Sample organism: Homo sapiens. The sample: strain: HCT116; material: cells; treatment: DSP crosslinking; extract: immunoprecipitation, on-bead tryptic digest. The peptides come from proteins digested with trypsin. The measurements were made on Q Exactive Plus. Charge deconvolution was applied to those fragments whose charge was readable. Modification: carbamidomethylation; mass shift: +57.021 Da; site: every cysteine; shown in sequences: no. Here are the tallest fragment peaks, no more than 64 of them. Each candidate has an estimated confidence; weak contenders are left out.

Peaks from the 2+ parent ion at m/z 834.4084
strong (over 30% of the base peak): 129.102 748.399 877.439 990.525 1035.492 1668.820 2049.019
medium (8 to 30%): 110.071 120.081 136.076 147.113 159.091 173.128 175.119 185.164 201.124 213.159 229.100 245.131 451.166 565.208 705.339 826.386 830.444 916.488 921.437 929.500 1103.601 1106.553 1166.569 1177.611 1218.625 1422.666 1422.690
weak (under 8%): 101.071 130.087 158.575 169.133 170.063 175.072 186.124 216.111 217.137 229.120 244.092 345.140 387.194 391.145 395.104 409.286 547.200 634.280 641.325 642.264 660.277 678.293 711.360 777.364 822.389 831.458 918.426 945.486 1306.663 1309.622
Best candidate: SSSTSDILEPFTVER
ID confidence: 99%
Formula: C71H114N18O28; Theoretical neutral mass: 1666.8050 Da; Error: -1.6 ppm; Share of listed intensity explained: 45%; Bond coverage: 7 of 14
Annotated peaks: 120.081 -> imm(F), 173.128 -> internal TV-CO, 175.072 -> b2, 175.119 -> y1, 201.124 -> internal TV, 229.120 -> internal DI, 244.092 -> b3-H2O, 345.140 -> b4-H2O, 391.145 -> internal STSD, 547.200 -> b6-H2O, 565.208 -> b6, 660.277 -> b7-H2O, 678.293 -> b7, 748.399 -> y6, 877.439 -> y7, 990.525 -> y8, 1103.601 -> y9, 1218.625 -> y10